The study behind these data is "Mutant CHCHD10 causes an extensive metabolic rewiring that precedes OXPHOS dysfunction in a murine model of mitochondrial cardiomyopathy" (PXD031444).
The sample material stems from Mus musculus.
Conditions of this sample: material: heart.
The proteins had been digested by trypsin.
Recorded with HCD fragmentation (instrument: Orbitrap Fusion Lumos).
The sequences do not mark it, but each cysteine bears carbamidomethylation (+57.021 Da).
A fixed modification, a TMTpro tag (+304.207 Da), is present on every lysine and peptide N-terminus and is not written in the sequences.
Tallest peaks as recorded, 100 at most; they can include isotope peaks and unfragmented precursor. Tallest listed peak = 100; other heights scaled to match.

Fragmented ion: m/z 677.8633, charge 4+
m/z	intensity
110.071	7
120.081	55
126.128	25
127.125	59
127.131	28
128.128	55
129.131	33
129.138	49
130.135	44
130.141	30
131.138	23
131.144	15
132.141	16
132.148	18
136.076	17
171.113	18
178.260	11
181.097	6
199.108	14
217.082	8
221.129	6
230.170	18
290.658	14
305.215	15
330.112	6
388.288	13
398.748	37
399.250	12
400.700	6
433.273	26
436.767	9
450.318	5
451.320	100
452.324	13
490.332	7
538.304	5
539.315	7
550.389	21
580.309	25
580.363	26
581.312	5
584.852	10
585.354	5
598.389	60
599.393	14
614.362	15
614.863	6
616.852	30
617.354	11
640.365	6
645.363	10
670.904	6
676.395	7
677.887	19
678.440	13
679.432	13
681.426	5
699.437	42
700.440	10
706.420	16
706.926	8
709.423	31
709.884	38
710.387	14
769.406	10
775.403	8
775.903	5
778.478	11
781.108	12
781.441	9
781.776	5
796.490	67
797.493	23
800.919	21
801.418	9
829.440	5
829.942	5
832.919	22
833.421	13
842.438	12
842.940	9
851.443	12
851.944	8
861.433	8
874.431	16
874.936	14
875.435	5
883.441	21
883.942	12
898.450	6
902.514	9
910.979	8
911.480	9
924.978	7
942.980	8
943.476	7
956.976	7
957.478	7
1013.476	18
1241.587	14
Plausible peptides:
1. QM(ox)YGKGEMDTFPTFK (secure, 99%)
Mass error: +2.6 ppm
Intensity explained: 70%
Bonds covered: 12 of 14
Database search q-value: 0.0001
Protein match: ATP synthase peripheral stalk subunit F6, mitochondrial (Atp5pf, P97450)
Position in protein: 80-94
Species: Mus musculus
Observed mass: 2707.424 Da
Residues the ladder does not order: Y3-K5
Annotation: 120.081 [immonium F]; 126.128 [reporter ion]; 127.125 [reporter ion]; 127.131 [reporter ion]; 128.128 [reporter ion]; 129.131 [reporter ion]; 129.138 [reporter ion]; 130.135 [reporter ion]; 130.141 [reporter ion]; 131.138 [reporter ion]; 131.144 [reporter ion]; 132.141 [reporter ion]; 132.148 [reporter ion]; 136.076 [immonium Y]; 171.113 [internal-PT-CO]; 181.097 [internal-PT-H2O]; 199.108 [internal-PT]; 217.082 [internal-DT]; 305.215 [intact tag]; 398.748 [y4++]; 399.250 [y4++ isotope]; 433.273 [b1]; 451.320 [y1]; 452.324 [y1 isotope]; 490.332 [internal-GK]; 580.309 [b2]; 581.312 [b2 isotope]; 598.389 [y2]; 599.393 [y2 isotope]; 616.852 [b5++]; 617.354 [b5++ isotope]; 645.363 [b6++]; 676.395 [internal-GKGE]; 681.426 [y3-H2O]; 699.437 [y3]; 700.440 [y3 isotope]; 709.884 [b7++]; 710.387 [b7++ isotope]; 775.403 [b8++]; 775.903 [b8++ isotope]; 778.478 [y4-H2O]; 796.490 [y4]; 797.493 [y4 isotope]; 832.919 [b9++]; 833.421 [b9++ isotope]; 874.431 [b10-H2O++]; 874.936 [b10-H2O++ isotope]; 875.435 [b10-H2O++ 2nd isotope]; 883.441 [b10++]; 883.942 [b10++ isotope]; 956.976 [b11++]; 957.478 [b11++ isotope]